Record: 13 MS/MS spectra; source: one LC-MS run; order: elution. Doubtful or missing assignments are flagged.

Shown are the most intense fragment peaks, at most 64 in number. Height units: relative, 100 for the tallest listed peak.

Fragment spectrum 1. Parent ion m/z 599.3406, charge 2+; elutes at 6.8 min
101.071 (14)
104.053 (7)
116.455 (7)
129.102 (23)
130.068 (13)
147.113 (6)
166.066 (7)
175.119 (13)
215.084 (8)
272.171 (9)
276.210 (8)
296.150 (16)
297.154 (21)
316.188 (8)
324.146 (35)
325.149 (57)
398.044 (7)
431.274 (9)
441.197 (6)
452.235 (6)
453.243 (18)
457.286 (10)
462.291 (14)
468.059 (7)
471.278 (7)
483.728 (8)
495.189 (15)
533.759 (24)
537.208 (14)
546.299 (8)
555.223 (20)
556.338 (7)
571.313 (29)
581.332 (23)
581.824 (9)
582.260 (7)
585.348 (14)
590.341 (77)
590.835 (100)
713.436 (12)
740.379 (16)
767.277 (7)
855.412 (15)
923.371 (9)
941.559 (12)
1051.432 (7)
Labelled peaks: y(1) +R at 175.119, y(2) +P at 272.171, y(4) +GK at 457.286, y(5) +Q at 585.348, y(6) +K at 713.436, y(8) +LD at 941.559, y(8)^2+ at 471.278, a(1) at 101.071, prec-H2O^2+ at 590.341, prec-NH3^2+ at 590.835
Peptide call: QQLDKQGKPR (99%)
Calculated monoisotopic mass: 1196.6626 Da | Mass error: +3.4 ppm | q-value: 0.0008 | Taxon: Akkermansia muciniphila | Order taken from the database: L3-D4, G7-K8

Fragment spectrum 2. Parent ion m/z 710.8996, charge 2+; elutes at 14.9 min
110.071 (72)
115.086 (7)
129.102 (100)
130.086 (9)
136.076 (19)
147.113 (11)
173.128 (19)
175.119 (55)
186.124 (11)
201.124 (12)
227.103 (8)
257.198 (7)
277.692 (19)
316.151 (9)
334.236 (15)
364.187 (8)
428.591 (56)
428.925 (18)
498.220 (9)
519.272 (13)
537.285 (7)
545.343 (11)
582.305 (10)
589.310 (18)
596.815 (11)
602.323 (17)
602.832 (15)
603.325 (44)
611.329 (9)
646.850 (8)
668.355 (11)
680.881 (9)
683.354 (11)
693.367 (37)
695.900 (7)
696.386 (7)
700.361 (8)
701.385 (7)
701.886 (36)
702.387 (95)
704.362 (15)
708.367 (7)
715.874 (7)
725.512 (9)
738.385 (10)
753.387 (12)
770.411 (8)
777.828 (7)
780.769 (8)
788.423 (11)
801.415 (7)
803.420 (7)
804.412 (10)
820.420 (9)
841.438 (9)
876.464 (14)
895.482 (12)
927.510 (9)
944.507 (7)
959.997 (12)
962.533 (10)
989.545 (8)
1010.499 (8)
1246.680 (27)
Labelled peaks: y(1) +R at 175.119, y(4) +KLE at 545.343, y(6) +NE at 788.423, b(2) +SL at 201.124, b(3) +Y at 364.187, b(7) at 876.464, b(10) +KLE at 1246.680, y(6)-H2O at 770.411, y(7)-NH3 at 927.510, y(9)-NH3^2+ at 602.323, a(2) at 173.128, prec-H2O^2+ at 701.886, prec-NH3^2+ at 702.387, immonium Y at 136.076
Peptide call: SLYLRNEKLER (95%)
Calculated monoisotopic mass: 1419.7834 Da | Mass error: +0.9 ppm | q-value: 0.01 | Taxon: Akkermansia muciniphila | Order taken from the database: S1-L2, L4-R5, N6-E7, K8-E10

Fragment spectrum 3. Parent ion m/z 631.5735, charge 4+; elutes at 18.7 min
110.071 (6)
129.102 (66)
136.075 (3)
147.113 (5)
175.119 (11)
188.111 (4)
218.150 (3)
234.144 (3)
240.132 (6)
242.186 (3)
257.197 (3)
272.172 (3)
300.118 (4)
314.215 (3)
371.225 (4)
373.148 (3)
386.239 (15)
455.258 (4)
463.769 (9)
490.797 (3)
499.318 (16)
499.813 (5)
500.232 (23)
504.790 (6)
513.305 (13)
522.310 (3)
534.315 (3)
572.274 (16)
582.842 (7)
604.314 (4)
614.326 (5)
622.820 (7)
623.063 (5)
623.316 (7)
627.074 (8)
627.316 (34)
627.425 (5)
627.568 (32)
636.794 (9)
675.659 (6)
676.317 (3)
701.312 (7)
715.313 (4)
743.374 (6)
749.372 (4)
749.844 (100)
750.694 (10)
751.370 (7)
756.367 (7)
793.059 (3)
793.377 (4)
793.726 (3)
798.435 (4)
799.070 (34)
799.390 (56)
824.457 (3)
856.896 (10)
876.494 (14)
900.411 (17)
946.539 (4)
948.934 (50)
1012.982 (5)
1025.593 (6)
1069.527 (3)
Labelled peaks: y(1) +R at 175.119, y(5) at 743.374, y(8)^2+ +ERD at 572.274, y(9)^2+ +E at 636.794, y(10)^2+ +E at 701.312, y(11)^2+ +P at 749.844, y(11)^3+ at 500.232, y(12)^2+ +V at 799.390, y(13)^2+ +D at 856.896, y(14)^2+ +S at 900.411, y(15)^2+ +P at 948.934, y(16)^2+ +K at 1012.982, y(16)^3+ at 675.659, y(17)^2+ +I at 1069.527, y(18)^3+ +E at 756.367, y(19)^3+ +K at 799.070, b(2) +KK at 257.197, b(2)^2+ at 129.102, b(3) +E at 386.239, b(4) +I at 499.318, b(5) +K at 627.425, b(5)^2+ at 314.215, b(8)^2+ +PSD at 463.769, b(9) +V at 1025.593, b(9)^2+ at 513.305, b(8)-NH3^2+ at 455.258, b(9)-NH3^2+ at 504.790, prec-H2O^4+ at 627.074, prec-NH3^4+ at 627.316, int(IK) at 242.186, int(PSD) at 300.118, immonium Y at 136.075, prec-NH3^4+ iso1 at 627.568
Peptide call: KKEIKPSDVPEEERDYYLER (99%)
Calculated monoisotopic mass: 2522.2653 Da | Mass error: -0.2 ppm | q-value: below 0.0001 | Taxon: Akkermansia muciniphila | Order taken from the database: E13-D15, Y16-E19

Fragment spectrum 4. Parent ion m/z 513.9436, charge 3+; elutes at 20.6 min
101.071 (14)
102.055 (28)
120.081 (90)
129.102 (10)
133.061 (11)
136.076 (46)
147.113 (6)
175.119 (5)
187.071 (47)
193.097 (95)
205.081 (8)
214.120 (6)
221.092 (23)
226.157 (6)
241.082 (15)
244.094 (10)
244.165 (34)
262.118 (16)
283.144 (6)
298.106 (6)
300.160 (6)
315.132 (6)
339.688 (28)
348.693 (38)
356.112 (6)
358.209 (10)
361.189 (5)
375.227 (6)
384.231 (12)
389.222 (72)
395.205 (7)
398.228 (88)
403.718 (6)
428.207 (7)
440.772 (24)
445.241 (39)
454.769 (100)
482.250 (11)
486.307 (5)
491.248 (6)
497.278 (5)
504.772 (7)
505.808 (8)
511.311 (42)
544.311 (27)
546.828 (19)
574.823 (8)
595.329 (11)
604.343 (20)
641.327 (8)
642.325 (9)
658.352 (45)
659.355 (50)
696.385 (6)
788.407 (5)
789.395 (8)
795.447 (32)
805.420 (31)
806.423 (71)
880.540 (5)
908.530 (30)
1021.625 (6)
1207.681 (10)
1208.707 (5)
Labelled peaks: y(2) +EG at 205.081, b(4) at 482.250, b(5) +I at 595.329, b(6) +T at 696.385, b(6)^2+ at 348.693, b(7) +V at 795.447, b(7)^2+ at 398.228, b(8) +I at 908.530, b(8)^2+ at 454.769, b(9)^2+ +L at 511.311, b(10)^2+ +A at 546.828, b(11) +D at 1207.681, b(11)^2+ at 604.343, y(2)-H2O at 187.071, y(3)-H2O at 315.132, b(6)-H2O^2+ at 339.688, b(7)-H2O^2+ at 389.222, a(8) at 880.540, int(DQ) at 244.094, immonium Q at 101.071, immonium E at 102.055
Peptide call: RTSHITVILADQEG (99%)
Calculated monoisotopic mass: 1538.8053 Da | Mass error: +2.4 ppm | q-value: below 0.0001 | Taxon: Akkermansia muciniphila | Order taken from the database: R1-H4, E13-G14
Probable second peptide in the scan: GYFNVSNPK, charge 2, m/z 513.26; its peaks: y(1) at 147.113, b(2) at 221.092, y(2) at 244.165, y(3) at 358.209, y(4) at 445.241, y(5) at 544.311, y(6) at 658.352, y(7) at 805.420

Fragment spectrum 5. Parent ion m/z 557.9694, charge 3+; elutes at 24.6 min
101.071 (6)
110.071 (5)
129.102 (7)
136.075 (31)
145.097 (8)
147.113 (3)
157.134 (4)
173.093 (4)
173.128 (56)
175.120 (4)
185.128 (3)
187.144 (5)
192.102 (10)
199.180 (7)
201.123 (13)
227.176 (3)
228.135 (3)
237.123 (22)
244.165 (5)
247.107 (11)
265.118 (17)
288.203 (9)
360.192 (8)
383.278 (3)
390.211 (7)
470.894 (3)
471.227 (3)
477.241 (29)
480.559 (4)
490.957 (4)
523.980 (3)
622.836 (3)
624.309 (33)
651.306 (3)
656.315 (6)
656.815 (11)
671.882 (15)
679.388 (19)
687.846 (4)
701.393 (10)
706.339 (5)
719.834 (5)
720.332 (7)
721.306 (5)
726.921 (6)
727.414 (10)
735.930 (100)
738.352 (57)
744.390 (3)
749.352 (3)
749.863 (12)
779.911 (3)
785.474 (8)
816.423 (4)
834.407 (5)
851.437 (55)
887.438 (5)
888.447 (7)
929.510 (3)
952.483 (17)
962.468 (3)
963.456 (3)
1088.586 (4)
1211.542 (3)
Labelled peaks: y(1) +R at 175.120, y(7) at 701.393, y(8) +D at 816.423, y(9) +I at 929.510, y(13)^2+ at 687.846, y(14)^2+ +I at 744.390, y(15)^2+ +A at 779.911, b(2) +IA at 185.128, a(2) at 157.134
Peptide call: IAIDDSKIDPSLGATR (90%)
Calculated monoisotopic mass: 1670.8839 Da | Mass error: +1.5 ppm | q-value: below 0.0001 | Taxon: Akkermansia muciniphila | Order taken from the database: D4-K7, P10-T15
Probable second peptide in the scan: YTLNFSSGAR, charge 2, m/z 558.28; its peaks: b(2) at 265.118, y(4) at 390.211, y(5) at 477.241, y(6) at 624.309, y(7) at 738.352, y(8) at 851.437, y(9) at 952.483

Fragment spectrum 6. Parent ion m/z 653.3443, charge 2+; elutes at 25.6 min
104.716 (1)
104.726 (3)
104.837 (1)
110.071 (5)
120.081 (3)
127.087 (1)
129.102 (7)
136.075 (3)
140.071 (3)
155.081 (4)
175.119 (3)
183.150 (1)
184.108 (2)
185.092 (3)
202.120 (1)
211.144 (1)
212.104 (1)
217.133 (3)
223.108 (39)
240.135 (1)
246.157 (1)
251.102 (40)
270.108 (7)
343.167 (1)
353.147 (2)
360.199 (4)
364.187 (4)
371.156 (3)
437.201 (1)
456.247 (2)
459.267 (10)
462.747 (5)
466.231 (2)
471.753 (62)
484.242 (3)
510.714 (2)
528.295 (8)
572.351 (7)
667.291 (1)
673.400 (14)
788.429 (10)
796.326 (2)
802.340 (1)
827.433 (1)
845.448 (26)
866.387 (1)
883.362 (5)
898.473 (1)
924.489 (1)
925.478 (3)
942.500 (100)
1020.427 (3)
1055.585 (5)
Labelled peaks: y(1) +R at 175.119, y(2) +A at 246.157, y(3) +N at 360.199, y(4) +V at 459.267, y(5) +I at 572.351, y(6) +T at 673.400, y(7) +D at 788.429, y(8) +G at 845.448, y(9) +P at 942.500, y(9)^2+ at 471.753, y(10) +L at 1055.585, y(10)^2+ at 528.295, b(2) +SY at 251.102, b(3) +L at 364.187, y(8)-H2O at 827.433, y(9)-H2O at 924.489, y(9)-NH3 at 925.478, y(9)-H2O^2+ at 462.747, a(2) at 223.108, int(PG-CO) at 127.087, int(PG) at 155.081, int(LP-CO) at 183.150, int(LP) at 211.144, int(PGD) at 270.108, int(PGDT) at 371.156, int(PGDTI) at 484.242, immonium Y at 136.075
Peptide call: SYLPGDTIVNAR (99%)
Calculated monoisotopic mass: 1304.6725 Da | Mass error: +1.2 ppm | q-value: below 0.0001 | Taxon: Akkermansia muciniphila | Order taken from the database: S1-Y2

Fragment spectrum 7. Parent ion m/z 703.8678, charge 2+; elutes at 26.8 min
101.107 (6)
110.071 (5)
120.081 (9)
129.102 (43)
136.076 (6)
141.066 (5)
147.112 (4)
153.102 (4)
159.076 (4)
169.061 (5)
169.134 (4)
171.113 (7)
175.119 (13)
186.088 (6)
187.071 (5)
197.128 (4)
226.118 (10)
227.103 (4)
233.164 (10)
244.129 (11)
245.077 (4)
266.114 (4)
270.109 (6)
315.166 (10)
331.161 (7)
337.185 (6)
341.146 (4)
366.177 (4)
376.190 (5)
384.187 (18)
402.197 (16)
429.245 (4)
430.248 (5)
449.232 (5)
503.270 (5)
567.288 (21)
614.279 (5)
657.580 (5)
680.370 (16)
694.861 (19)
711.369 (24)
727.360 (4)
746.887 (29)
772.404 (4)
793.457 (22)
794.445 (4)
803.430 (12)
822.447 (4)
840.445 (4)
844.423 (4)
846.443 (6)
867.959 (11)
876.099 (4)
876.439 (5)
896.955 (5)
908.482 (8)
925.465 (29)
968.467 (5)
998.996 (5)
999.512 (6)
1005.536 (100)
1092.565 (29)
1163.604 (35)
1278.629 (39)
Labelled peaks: y(1) +R at 175.119, y(5) at 567.288, y(6) +I at 680.370, y(7) +L at 793.457, y(8) +D at 908.482, y(9) +P at 1005.536, y(9)^2+ at 503.270, y(10) +S at 1092.565, y(11) +A at 1163.604, y(12) +D at 1278.629, b(2) +KD at 244.129, b(3) +A at 315.166, b(4) +S at 402.197, b(6) +PD at 614.279, b(7) +L at 727.360, b(8) +I at 840.445, b(2)-H2O at 226.118, b(2)-NH3 at 227.103, b(4)-H2O at 384.187, a(1) at 101.107, prec-H2O^2+ at 694.861, int(AS-H2O) at 141.066, int(AS) at 159.076, int(DA) at 187.071, immonium F at 120.081
Peptide call: KDASPDLISSAFR (99%)
Calculated monoisotopic mass: 1405.7201 Da | Mass error: +0.6 ppm | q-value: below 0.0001 | Taxon: Akkermansia muciniphila | Order taken from the database: S9-F12

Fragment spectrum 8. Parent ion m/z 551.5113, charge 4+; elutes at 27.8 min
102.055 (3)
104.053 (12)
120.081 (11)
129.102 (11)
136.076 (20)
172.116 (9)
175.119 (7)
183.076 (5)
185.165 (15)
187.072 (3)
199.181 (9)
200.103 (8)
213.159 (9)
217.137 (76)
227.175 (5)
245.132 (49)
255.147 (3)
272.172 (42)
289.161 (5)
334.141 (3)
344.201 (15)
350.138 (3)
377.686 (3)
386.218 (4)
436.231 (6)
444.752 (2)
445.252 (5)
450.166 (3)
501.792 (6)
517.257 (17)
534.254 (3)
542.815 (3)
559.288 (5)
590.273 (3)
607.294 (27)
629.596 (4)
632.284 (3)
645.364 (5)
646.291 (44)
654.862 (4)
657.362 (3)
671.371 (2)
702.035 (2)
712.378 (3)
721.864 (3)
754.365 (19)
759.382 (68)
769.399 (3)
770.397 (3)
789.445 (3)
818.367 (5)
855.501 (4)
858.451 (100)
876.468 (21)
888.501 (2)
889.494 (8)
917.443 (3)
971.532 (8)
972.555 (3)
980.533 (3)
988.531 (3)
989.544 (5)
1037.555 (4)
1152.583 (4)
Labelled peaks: y(1) +R at 175.119, y(2) +P at 272.172, y(11)^2+ at 654.862, y(12)^2+ +D at 712.378, b(2) +AQ at 200.103, y(2)-NH3 at 255.147, y(7)-H2O at 876.468, b(2)-NH3 at 183.076, immonium E at 102.055, immonium M at 104.053, immonium F at 120.081, immonium Y at 136.076
Peptide call: AQYGNDMDGPIFKLEHDPR (90%)
Calculated monoisotopic mass: 2202.0164 Da | Mass error: -0.1 ppm | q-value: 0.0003 | Taxon: Akkermansia muciniphila | Order taken from the database: A1-Q2, Y3-M7, G9-D17
Probable second peptide in the scan: MIVIEMNPR, charge 2, m/z 551.79; its peaks: b(2) at 245.132, b(3) at 344.201, y(3) at 386.218, y(4) at 517.257, y(6) at 759.382, y(7) at 858.451, y(8) at 971.532

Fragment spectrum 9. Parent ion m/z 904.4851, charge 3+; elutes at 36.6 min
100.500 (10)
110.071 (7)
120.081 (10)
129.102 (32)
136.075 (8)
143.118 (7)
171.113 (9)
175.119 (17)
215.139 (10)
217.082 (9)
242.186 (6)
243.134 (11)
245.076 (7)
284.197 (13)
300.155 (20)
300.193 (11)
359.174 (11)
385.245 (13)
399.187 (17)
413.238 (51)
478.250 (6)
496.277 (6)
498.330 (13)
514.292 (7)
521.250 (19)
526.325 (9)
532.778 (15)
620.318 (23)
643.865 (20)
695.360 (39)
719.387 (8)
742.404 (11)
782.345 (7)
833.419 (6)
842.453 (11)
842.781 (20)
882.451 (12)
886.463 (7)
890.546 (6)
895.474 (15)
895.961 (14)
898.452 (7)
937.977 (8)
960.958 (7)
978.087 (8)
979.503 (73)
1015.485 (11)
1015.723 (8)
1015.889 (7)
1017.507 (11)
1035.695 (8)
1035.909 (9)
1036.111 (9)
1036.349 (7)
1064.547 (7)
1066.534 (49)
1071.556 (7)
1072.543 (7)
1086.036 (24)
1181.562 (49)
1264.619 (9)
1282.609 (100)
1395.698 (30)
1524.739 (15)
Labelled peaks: y(1) +R at 175.119, y(9) at 1064.547, y(9)^2+ at 532.778, y(12)^2+ +PLD at 695.360, y(17)^2+ at 960.958, y(18)^2+ +L at 1017.507, y(19)^2+ +H at 1086.036, b(3) +SVI at 300.193, y(4)-H2O^2+ at 243.134, immonium H at 110.071, immonium Y at 136.075
Peptide call: SVILKHLDGLMDPLDGYVEIDGRR (90%)
Calculated monoisotopic mass: 2710.4112 Da | Mass error: +8.2 ppm | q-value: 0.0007 | Taxon: Akkermansia muciniphila | Order taken from the database: S1-I3, L4-K5, D8-D12, P13-D15, G16-R23
Probable second peptide in the scan: IGIEITDSPYVVTNMR, charge 2, m/z 904.47; its peaks: b(2) at 171.113, b(3) at 284.197, b(4) at 413.238, y(4) at 521.250, b(5) at 526.325, y(5) at 620.318, y(6) at 719.387, b(7) at 742.404, y(7) at 882.451, y(8) at 979.503, y(9) at 1066.534, y(10) at 1181.562, y(11) at 1282.609, y(12) at 1395.698, y(13) at 1524.739

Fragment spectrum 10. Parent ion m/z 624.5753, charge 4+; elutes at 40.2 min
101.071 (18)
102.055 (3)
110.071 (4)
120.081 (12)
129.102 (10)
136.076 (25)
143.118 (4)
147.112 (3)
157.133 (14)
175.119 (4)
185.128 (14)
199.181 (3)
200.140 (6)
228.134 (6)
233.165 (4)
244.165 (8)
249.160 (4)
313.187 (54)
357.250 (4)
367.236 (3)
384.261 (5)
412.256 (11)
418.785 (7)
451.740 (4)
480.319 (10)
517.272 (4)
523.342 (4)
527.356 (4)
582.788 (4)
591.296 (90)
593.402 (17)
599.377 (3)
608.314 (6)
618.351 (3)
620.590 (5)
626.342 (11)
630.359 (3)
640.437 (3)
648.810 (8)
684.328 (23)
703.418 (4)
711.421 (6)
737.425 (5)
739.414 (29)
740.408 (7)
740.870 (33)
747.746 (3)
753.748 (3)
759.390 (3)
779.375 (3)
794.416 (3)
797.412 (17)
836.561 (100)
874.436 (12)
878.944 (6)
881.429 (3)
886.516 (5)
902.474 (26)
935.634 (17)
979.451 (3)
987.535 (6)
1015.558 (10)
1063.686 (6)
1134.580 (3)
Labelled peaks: y(1) +R at 175.119, y(9)^2+ at 591.296, y(10)^2+ +D at 648.810, y(11)^2+ +A at 684.328, y(12)^2+ +L at 740.870, y(13)^2+ +I at 797.412, y(14)^2+ +Y at 878.944, b(7) at 739.414, b(8) +Y at 902.474, b(8)^2+ at 451.740, b(9) +I at 1015.558, y(7)-NH3 at 881.429, y(9)-NH3^2+ at 582.788, b(6)-H2O at 608.314, immonium Y at 136.076
Peptide call: DGRPVTLYILADPWGSPYRYR (90%)
Calculated monoisotopic mass: 2494.2757 Da | Mass error: -1.5 ppm | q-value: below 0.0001 | Taxon: Akkermansia muciniphila | Order taken from the database: D1-L7, P13-Y20
Probable second peptide in the scan: ALQVPVLGIIPK, charge 2, m/z 624.41; its peaks: y(1) at 147.112, b(2) at 185.128, y(2) at 244.165, b(3) at 313.187, y(3) at 357.250, b(4) at 412.256, y(5) at 527.356, y(6) at 640.437, y(8) at 836.561, y(9) at 935.634, y(10) at 1063.686

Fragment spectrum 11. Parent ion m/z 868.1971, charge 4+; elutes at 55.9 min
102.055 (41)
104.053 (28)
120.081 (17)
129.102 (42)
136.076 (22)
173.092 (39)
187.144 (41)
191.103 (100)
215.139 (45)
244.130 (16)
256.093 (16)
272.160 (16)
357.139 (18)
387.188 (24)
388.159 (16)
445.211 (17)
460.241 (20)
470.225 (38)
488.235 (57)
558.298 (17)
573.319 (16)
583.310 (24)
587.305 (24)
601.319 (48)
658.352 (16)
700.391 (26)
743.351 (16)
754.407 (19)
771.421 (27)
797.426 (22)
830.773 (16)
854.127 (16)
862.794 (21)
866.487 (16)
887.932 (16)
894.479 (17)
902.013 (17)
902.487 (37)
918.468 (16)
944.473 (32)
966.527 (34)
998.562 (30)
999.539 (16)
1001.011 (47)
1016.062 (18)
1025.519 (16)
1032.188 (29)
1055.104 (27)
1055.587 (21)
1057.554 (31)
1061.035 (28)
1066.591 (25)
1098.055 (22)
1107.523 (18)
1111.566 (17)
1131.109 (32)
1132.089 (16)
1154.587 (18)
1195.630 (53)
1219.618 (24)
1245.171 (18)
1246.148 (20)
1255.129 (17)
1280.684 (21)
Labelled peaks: y(2) +TA at 191.103, y(17)^2+ at 887.932, b(2) +LT at 215.139, b(5) +DSA at 488.235, b(6) +L at 601.319, b(7) +V at 700.391, b(8) +A at 771.421, y(2)-H2O at 173.092, y(3)-H2O at 244.130, y(8)-H2O at 743.351, y(21)-H2O^2+ at 1098.055, y(22)-H2O^2+ at 1154.587, b(5)-H2O at 470.225, b(6)-H2O at 583.310, b(23)-H2O^2+ at 1246.148, a(2) at 187.144, a(5) at 460.241, int(SAL) at 272.160, int(EKE) at 387.188, int(AMIE) at 445.211, immonium E at 102.055, immonium M at 104.053
Peptide call: LTDSALVAMIEIIDLPREAAEKEEAPATTEATA (60%)

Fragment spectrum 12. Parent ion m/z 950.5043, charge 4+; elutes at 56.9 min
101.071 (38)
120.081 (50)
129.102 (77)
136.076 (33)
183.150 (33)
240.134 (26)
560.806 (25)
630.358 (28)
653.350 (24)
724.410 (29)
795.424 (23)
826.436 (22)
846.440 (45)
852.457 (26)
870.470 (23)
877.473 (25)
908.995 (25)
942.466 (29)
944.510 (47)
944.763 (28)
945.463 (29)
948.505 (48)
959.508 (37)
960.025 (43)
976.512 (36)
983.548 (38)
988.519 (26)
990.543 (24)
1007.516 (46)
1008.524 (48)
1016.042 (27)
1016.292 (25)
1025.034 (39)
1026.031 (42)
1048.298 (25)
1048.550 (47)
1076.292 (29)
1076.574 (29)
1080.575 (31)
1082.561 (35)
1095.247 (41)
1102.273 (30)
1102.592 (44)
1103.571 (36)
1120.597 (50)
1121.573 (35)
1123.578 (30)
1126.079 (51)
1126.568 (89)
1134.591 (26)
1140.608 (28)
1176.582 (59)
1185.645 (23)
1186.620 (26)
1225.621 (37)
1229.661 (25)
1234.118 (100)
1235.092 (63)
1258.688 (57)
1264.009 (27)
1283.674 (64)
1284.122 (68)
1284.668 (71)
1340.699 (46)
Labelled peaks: y(5) at 630.358, y(7) +TD at 846.440, y(8) +I at 959.508, y(14)^2+ at 852.457, y(15)^2+ +I at 908.995, y(17)^2+ +MT at 1025.034, y(18)^2+ +D at 1082.561, y(19)^2+ +S at 1126.079, y(20)^2+ +T at 1176.582, y(21)^2+ +D at 1234.118, b(7) at 653.350, b(8) +A at 724.410, b(11) +PDA at 1007.516, b(12) +L at 1120.597, y(1)-H2O at 129.102, y(17)-H2O^2+ at 1016.042, y(21)-NH3^2+ at 1225.621, b(12)-H2O at 1102.592, b(12)-NH3 at 1103.571, immonium Q at 101.071, immonium F at 120.081, b(11) iso1 at 1008.524
Peptide call: ATAPLAQAPDALLVDTSDMTIDQVVRFITDNIQQK (90%)
Calculated monoisotopic mass: 3797.9510 Da | Mass error: +9.8 ppm | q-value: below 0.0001 | Taxon: Akkermansia muciniphila | Order taken from the database: A1-Q7, P9-A11, L13-V14, M19-T20, D22-F27, T29-D30, N31-K35

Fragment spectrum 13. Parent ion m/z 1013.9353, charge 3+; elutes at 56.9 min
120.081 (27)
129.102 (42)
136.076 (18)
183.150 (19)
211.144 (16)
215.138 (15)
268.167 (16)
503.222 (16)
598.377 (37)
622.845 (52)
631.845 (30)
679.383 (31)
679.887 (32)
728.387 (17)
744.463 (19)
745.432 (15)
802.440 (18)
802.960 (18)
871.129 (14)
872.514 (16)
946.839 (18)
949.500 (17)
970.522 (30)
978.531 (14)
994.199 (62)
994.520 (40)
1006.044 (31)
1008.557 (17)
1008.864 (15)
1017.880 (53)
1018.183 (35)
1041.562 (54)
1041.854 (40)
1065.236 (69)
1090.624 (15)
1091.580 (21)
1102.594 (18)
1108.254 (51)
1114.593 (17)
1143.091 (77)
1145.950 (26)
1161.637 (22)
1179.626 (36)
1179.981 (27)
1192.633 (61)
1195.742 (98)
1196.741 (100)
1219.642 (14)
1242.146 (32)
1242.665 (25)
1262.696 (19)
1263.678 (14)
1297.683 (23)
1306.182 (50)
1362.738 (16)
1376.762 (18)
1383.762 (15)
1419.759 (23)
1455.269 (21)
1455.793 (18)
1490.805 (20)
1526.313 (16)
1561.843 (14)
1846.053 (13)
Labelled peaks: y(7) at 744.463, y(8) +Q at 872.514, y(11) +PLL at 1195.742, y(11)^2+ at 598.377, b(9) at 1090.624, b(10) +A at 1161.637, b(11) +T at 1262.696, b(11)^2+ at 631.845, b(14)^2+ +LID at 802.440, y(1)-H2O at 129.102, b(3)-CH4SO at 268.167, b(11)-H2O^2+ at 622.845, b(12)-H2O^2+ at 679.383, b(12)-NH3^2+ at 679.887, immonium F at 120.081, y(11) iso1 at 1196.741
Peptide call: ALM[Oxidation]IFTRQLATLIDAGLPLLQSLNVLAK (90%)
Calculated monoisotopic mass: 3038.7566 Da | Mass error: +9.0 ppm | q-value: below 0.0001 | Taxon: Akkermansia muciniphila | Order taken from the database: A1-L9, L12-D14, A15-L17, P18-L20, S22-K28

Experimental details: Origin (species): Akkermansia muciniphila ATCC BAA-835. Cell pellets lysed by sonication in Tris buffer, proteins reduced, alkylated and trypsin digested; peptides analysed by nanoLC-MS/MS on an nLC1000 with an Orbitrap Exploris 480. Conditions of this sample: strain: MucT (ATCC BAA-835); material: cells; medium: basal medium; treatment: vehicle control; time: 21 h. Proteins were cut into peptides with trypsin. Data were collected with HCD fragmentation on Orbitrap Exploris 480.